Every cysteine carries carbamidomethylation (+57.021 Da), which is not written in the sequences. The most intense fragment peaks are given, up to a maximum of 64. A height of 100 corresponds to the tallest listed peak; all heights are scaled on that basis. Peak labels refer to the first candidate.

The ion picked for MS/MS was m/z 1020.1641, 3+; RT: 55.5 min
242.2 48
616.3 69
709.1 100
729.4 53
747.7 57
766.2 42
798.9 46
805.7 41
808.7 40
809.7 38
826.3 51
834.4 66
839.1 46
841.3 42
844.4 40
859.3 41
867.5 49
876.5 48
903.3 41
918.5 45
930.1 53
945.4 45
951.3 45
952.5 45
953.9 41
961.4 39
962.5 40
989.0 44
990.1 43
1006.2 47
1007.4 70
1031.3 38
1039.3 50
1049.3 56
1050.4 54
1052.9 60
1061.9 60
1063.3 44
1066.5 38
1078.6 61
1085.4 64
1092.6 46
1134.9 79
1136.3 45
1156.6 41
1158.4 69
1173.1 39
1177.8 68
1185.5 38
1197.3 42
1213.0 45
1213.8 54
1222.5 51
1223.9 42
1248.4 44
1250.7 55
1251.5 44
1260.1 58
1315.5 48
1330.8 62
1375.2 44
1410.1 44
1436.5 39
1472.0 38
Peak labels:
616.3: y5
1177.8: y21++
834.4: y14++
747.7: b15++
1049.3: y18++
729.4: y6
930.1: y25+++
1222.5: b23++
1213.0: y22++ or b23-H2O++
945.4: y8
962.5: b10
844.4: y7
Candidates, best first:
1. SALQYAASVAGLM(ox)ITTECMVTDLPKEDK (confidence 50%)
2. SALQYAASVAGLMITTECM(ox)VTDLPKEDK (confidence 40%)
From protein: Chaperonin GroEL (groEL, P25750)

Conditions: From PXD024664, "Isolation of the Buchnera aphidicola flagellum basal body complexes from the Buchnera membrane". Organism of origin: Buchnera aphidicola str. APS (Acyrthosiphon pisum). Experimental condition: strain: APS (symbiont of Acyrthosiphon pisum); material: Buchnera cells isolated from pea aphids; host: Acyrthosiphon pisum line LSR1, 4th instar. Protein cleavage by trypsin. Spectrometer: Orbitrap Fusion. Low-resolution MS/MS; allow 0.5 m/z on fragment masses.